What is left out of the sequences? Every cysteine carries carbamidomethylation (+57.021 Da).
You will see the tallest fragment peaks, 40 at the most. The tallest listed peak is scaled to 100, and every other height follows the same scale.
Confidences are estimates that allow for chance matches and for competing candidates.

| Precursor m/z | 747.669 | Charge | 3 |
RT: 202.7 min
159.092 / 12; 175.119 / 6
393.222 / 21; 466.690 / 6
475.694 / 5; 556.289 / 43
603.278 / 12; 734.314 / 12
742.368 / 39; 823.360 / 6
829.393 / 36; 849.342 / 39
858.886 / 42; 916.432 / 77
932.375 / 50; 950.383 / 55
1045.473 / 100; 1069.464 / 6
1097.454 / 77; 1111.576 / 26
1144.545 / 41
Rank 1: RETDTMDTFVESSWYFAR (confidence 0.99)
PTMs: none; Cleavages seen: 12 of 17; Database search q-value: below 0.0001; Protein match: Leucine--tRNA ligase (leuS, Q88DN1); Protein positions: 492-509; Protein's organism: Pseudomonas putida; Observed mass: 2239.985 Da
Assignments:
ion	m/z
y8	1045.47
y7	916.43
b9	1097.45
b8	950.38
b8-H2O	932.38
y4	556.29
y9	1144.55
b7	849.34
y5	742.37
y6	829.39
y3	393.22
b6	734.31
imm(W)	159.09
b5	603.28
y1	175.12
b8-H2O++	466.69
a9	1069.46
b8++	475.69

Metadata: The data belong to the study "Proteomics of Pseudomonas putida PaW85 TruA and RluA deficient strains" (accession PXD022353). Species sampled: Pseudomonas putida KT2440. The sample: strain: PaW85 (KT2440 isogenic); material: whole cells; genotype: wild type; medium: M9 glucose + casamino acids; time: mid-log phase. Digestion was done with trypsin. Analysis was carried out on LTQ Orbitrap XL.